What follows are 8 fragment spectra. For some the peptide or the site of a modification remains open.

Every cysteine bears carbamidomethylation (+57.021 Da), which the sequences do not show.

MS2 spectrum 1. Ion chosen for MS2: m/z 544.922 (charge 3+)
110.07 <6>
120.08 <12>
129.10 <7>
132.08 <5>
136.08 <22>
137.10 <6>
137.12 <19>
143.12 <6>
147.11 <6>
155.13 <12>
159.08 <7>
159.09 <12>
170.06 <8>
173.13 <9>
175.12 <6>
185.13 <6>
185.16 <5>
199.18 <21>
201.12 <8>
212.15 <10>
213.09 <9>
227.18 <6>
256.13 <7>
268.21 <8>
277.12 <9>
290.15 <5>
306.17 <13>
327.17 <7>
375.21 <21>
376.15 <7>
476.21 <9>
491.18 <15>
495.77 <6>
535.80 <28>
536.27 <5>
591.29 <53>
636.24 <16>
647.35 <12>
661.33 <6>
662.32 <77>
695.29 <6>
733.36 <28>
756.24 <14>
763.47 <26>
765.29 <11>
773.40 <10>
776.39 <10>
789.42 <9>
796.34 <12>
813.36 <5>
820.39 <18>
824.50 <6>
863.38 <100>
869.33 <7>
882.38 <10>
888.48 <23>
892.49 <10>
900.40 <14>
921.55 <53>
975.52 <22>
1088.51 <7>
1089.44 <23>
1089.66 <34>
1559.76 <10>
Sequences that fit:
  WK[Label:13C(6)15N(2)]PDYDSAASEYGK[Label:13C(6)15N(2)] | firm, 99%
Annotated peaks: {"155.13": "y1 +K[Label:13C(6)15N(2)]", "212.15": "y2 +G", "375.21": "y3 +Y", "591.29": "y5 +SE", "662.32": "y6 +A", "733.36": "y7 +A", "820.39": "y8 +S", "813.36": "b6", "900.40": "b7 +S", "137.12": "y1-H2O", "306.17": "b2-NH3", "796.34": "b6-NH3", "882.38": "b7-H2O", "376.15": "internal PDY", "491.18": "internal PDYD", "136.08": "Y immonium", "159.09": "W immonium"}

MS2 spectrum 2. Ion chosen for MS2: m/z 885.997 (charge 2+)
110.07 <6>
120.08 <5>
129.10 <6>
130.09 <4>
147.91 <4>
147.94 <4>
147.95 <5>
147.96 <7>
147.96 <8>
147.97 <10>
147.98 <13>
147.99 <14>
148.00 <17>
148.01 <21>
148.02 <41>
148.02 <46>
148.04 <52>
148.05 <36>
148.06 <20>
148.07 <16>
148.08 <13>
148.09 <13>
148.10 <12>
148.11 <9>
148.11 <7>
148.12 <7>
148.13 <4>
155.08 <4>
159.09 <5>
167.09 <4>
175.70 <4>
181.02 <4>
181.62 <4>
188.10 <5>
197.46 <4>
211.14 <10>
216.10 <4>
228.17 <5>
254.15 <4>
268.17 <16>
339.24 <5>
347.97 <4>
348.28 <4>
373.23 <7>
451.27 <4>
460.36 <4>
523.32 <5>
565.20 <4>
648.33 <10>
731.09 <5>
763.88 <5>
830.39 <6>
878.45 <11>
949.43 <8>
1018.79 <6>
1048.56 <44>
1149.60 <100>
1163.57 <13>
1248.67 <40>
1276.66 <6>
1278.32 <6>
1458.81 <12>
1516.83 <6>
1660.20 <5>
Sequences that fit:
  AALGPLVTGLYDVQAFK[Label:13C(6)15N(2)] | fair, 70%
  something else | speculative, 30%
Annotated peaks: {"373.23": "y3 +AFK[Label:13C(6)15N(2)]", "878.45": "y7", "1048.56": "y9 +GL", "1149.60": "y10 +T", "1248.67": "y11 +V", "1458.81": "y13 +PL", "523.32": "b6", "228.17": "a3", "268.17": "internal LGP", "120.08": "F immonium"}

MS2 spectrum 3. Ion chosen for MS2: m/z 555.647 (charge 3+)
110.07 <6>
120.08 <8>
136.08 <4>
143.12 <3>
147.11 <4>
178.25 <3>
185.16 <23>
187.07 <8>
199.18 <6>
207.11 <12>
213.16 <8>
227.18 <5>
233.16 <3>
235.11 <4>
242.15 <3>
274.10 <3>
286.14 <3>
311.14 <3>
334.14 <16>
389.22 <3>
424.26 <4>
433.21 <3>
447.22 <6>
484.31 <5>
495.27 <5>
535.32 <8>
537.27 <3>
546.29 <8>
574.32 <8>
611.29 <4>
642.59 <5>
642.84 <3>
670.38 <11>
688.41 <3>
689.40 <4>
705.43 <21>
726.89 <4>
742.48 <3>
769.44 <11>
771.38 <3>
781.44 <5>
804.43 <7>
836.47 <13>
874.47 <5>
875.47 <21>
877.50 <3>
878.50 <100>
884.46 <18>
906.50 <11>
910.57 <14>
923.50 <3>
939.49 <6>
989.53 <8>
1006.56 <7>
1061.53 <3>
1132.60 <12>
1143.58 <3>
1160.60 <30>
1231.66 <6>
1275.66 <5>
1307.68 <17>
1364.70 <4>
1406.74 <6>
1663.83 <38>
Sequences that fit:
  IVGEFLQPGGYHVLK[Label:13C(6)15N(2)] | fair, 80%
  something else | speculative, 20%
Annotated peaks: {"781.44": "y7", "878.50": "y8 +P", "1006.56": "y9 +Q", "726.89": "y13²⁺", "213.16": "b2 +IV", "546.29": "b5 +GEF", "989.53": "y9-NH3", "495.27": "y9-NH3²⁺", "923.50": "b9-H2O", "1143.58": "b11-H2O", "185.16": "a2", "286.14": "internal VGE", "334.14": "internal GEF", "389.22": "internal FLQ", "433.21": "internal VGEF", "447.22": "internal GEFL", "611.29": "internal PGGYHV", "110.07": "H immonium", "120.08": "F immonium", "136.08": "Y immonium"}

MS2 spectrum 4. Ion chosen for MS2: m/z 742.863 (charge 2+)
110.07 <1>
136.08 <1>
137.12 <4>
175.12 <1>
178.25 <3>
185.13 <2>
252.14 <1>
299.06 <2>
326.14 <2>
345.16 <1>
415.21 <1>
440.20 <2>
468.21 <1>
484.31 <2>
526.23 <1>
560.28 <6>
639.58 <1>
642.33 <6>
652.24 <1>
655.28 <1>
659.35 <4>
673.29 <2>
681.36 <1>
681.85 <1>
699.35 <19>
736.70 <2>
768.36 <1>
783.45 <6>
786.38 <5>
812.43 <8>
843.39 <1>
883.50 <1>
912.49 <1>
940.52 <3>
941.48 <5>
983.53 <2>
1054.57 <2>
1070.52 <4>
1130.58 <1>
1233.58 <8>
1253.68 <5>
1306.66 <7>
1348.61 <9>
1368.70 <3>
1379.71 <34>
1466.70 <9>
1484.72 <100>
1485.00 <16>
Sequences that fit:
  K[Label:13C(6)15N(2)]DYEEIGPSICR[Label:13C(6)15N(4)] | firm, 99%
Annotated peaks: {"185.13": "y1 +R[Label:13C(6)15N(4)]", "345.16": "y2 +C", "642.33": "y5 +PSI", "699.35": "y6 +G", "812.43": "y7 +I", "941.48": "y8 +E", "1070.52": "y9 +E", "1233.58": "y10 +Y", "1348.61": "y11 +D", "252.14": "b2 +K[Label:13C(6)15N(2)]D", "415.21": "b3 +Y", "673.29": "b5 +EE", "786.38": "b6 +I", "843.39": "b7 +G", "655.28": "b5-H2O", "768.36": "b6-H2O", "1484.72": "p", "136.08": "Y immonium"}

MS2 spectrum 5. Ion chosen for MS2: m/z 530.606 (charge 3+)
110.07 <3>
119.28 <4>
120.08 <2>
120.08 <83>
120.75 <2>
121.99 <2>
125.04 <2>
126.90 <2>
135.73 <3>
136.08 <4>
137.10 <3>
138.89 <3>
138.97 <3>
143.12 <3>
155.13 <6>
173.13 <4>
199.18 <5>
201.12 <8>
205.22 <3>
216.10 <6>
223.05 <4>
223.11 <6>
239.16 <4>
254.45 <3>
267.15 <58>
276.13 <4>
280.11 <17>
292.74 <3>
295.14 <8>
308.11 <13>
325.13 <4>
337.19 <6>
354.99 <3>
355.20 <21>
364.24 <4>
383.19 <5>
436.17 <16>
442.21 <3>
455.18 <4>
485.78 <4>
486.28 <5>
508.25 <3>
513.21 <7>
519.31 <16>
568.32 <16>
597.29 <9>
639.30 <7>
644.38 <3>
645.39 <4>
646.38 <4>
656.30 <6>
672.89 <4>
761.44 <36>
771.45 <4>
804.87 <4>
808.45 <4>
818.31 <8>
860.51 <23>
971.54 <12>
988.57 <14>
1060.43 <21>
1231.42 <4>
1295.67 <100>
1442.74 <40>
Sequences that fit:
  FFCFQVLEHQVK[Label:13C(6)15N(2)] | firm, 99%
Annotated peaks: {"155.13": "y1 +K[Label:13C(6)15N(2)]", "519.31": "y4 +HQV", "761.44": "y6 +LE", "860.51": "y7 +V", "988.57": "y8 +Q", "568.32": "y9²⁺ +F", "1295.67": "y10 +C", "1442.74": "y11 +F", "295.14": "b2 +FF", "455.18": "b3 +C", "364.24": "y3-H2O", "971.54": "y8-NH3", "485.78": "y8-H2O²⁺", "486.28": "y8-NH3²⁺", "267.15": "a2", "276.13": "internal FQ", "280.11": "internal FC-CO", "308.11": "internal FC", "436.17": "internal CFQ", "110.07": "H immonium", "120.08": "F immonium"}

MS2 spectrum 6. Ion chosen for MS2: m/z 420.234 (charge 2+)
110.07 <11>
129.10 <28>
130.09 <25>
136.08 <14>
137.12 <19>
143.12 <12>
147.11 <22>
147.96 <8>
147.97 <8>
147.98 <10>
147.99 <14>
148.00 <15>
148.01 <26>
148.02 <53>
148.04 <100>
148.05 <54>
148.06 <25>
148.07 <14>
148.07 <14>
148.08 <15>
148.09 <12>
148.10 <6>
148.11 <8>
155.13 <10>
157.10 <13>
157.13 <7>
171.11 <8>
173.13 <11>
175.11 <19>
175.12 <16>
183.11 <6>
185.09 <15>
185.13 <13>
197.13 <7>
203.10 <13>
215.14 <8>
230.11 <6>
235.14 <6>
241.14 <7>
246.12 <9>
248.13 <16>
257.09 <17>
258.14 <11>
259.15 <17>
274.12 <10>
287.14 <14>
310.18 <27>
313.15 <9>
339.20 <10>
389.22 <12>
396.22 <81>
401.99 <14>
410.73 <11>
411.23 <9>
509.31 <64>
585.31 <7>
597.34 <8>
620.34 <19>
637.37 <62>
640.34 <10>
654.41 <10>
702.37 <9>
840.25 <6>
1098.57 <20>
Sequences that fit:
  TTQLGPGR[Label:13C(6)15N(4)] | firm, 99%
Annotated peaks: {"185.13": "y1 +R[Label:13C(6)15N(4)]", "339.20": "y3 +PG", "396.22": "y4 +G", "509.31": "y5 +L", "637.37": "y6 +Q", "203.10": "b2 +TT", "620.34": "y6-NH3", "185.09": "b2-H2O", "313.15": "b3-H2O", "175.11": "a2", "411.23": "p-H2O²⁺"}

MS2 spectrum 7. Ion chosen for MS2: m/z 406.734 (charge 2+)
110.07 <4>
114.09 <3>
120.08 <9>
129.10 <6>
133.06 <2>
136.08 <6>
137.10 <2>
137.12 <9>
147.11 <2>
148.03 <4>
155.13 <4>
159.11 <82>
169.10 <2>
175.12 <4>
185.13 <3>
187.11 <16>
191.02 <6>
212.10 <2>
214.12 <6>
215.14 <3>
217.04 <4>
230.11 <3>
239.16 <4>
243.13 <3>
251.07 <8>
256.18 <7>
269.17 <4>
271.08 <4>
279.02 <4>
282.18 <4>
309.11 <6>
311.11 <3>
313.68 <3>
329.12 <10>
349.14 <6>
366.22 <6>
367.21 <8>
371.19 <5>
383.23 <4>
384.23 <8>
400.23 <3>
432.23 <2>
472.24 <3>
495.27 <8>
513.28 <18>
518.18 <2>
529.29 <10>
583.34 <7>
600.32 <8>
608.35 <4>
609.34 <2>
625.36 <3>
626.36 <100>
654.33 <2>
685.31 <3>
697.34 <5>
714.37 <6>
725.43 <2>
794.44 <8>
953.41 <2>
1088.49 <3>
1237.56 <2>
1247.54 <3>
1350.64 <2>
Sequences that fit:
  SVLEQTK[Label:13C(6)15N(2)] | firm, 99%
Annotated peaks: {"155.13": "y1 +K[Label:13C(6)15N(2)]", "256.18": "y2 +T", "384.23": "y3 +Q", "513.28": "y4 +E", "626.36": "y5 +L", "313.68": "y5²⁺", "725.43": "y6 +V", "187.11": "b2 +SV", "137.12": "y1-H2O", "366.22": "y3-H2O", "367.21": "y3-NH3", "495.27": "y4-H2O", "608.35": "y5-H2O", "609.34": "y5-NH3", "169.10": "b2-H2O", "282.18": "b3-H2O", "159.11": "a2", "212.10": "internal QT-H2O", "215.14": "internal LE-CO", "230.11": "internal QT", "243.13": "internal LE", "371.19": "internal LEQ", "472.24": "internal LEQT"}

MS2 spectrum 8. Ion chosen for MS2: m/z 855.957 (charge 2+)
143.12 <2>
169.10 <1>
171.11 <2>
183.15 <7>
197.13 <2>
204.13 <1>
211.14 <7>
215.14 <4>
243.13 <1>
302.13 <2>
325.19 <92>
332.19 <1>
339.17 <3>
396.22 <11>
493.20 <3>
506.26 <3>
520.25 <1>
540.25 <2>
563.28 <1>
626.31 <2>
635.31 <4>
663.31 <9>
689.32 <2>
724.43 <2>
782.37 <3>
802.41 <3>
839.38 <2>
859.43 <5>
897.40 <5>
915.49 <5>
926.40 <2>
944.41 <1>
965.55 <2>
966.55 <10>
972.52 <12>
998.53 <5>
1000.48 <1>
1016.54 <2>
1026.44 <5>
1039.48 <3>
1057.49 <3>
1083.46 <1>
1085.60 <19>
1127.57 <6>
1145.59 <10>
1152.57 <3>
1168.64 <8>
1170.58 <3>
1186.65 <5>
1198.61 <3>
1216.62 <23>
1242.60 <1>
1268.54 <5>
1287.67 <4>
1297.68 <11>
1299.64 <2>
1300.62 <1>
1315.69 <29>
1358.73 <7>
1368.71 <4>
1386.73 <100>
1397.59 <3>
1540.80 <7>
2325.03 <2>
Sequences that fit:
  QGRAEAHKEVFPGQR at M+1 | tentative, 40%
  something else | tentative, 60%
Annotated peaks: {"1168.64": "y10", "1297.68": "y11 +E", "1368.71": "y12 +A"}

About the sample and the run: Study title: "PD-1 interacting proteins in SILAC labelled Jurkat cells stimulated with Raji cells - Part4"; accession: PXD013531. Taxonomy: Homo sapiens. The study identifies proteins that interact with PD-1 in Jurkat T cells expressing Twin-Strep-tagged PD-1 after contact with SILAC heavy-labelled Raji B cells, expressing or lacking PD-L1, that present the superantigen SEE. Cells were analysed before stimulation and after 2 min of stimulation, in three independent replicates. The peptides result from digestion with trypsin. Instrument | Orbitrap Fusion Lumos. Peaks come from MaxQuant's processed lists, in which most multiply charged fragments are given as 1+.